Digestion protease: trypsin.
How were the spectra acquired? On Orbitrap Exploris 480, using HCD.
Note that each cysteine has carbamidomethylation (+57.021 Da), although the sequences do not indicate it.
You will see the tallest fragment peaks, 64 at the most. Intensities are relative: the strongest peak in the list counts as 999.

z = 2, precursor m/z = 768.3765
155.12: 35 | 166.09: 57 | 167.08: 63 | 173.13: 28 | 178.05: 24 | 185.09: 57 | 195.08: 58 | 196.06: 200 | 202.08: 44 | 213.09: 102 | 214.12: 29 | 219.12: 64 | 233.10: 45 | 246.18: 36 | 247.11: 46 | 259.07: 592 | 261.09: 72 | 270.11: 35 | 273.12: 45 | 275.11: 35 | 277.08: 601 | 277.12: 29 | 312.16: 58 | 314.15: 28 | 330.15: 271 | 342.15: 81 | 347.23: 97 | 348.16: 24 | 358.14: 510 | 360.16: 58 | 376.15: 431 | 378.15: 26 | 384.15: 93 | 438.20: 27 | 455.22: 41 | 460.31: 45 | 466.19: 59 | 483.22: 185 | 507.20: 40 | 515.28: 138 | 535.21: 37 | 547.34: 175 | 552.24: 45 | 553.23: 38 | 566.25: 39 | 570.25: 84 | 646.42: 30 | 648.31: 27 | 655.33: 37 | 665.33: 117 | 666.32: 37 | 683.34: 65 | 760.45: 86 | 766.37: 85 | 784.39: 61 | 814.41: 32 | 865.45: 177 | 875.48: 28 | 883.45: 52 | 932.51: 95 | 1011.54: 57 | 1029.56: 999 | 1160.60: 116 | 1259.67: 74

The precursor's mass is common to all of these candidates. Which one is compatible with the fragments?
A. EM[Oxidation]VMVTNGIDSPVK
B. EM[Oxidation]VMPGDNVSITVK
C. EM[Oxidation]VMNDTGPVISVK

Option B. Counting the matched b and y ions gives 7 for A, 13 for B and 7 for C.

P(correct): 99%
Annotation:
213.09,b(2)-CH4SO
214.12,int NV
219.12,int M[Oxidation]V-CO
246.18,y(2)
247.11,int M[Oxidation]V
259.07,b(2)-H2O
270.11,int PGD
277.08,b(2)
312.16,b(3)-CH4SO
347.23,y(3)
348.16,a(3)
358.14,b(3)-H2O
376.15,b(3)
378.15,int M[Oxidation]VM
384.15,int PGDN
460.31,y(4)
483.22,int PGDNV
515.28,y(10)(2+)
547.34,y(5)
570.25,int PGDNVS
760.45,y(7)
875.48,y(8)
932.51,y(9)
1011.54,y(10)-H2O
1029.56,y(10)
1160.60,y(11)
1259.67,y(12)